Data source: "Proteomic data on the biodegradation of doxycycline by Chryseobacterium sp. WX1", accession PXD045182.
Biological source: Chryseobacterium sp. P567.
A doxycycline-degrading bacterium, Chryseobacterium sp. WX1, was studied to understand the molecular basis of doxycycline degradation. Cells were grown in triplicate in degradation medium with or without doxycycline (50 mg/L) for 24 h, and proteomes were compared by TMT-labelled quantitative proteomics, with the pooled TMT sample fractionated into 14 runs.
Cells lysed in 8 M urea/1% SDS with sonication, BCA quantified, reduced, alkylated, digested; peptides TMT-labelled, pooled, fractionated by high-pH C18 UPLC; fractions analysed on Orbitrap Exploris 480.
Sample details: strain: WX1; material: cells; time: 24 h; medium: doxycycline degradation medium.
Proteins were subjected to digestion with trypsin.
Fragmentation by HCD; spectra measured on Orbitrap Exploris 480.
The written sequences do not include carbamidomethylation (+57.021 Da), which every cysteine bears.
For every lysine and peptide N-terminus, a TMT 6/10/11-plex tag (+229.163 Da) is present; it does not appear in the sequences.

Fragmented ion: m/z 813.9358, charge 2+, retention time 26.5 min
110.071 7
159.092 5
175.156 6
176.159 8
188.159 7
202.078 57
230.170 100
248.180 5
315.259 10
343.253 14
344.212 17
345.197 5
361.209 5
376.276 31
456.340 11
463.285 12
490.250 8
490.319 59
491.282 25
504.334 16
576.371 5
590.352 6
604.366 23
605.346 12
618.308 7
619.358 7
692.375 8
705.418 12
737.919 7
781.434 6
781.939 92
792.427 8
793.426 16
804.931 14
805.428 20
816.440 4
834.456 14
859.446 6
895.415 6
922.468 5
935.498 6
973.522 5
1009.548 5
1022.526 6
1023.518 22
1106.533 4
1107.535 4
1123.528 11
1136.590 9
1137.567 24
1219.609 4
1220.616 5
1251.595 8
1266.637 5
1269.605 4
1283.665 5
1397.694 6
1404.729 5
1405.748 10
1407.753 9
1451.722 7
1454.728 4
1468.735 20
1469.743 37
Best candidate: MEQYNIDQK - probable
Formula: C65[13C]8H117N15[15N]2O22S; Theoretical neutral mass: 1625.8489 Da; Precursor error: +5.0 ppm; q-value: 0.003
Explained peaks:
m/z 230.170: cleaved tag
m/z 376.276: y1
m/z 805.428: prec-NH3^2
m/z 504.334: y2
m/z 804.931: prec-H2O^2
m/z 1123.528: b7
m/z 490.250: b2
m/z 1251.595: b8
m/z 619.358: y3
m/z 618.308: b3
m/z 895.415: b5
m/z 1009.548: y6
m/z 361.209: b1
m/z 1266.637: y8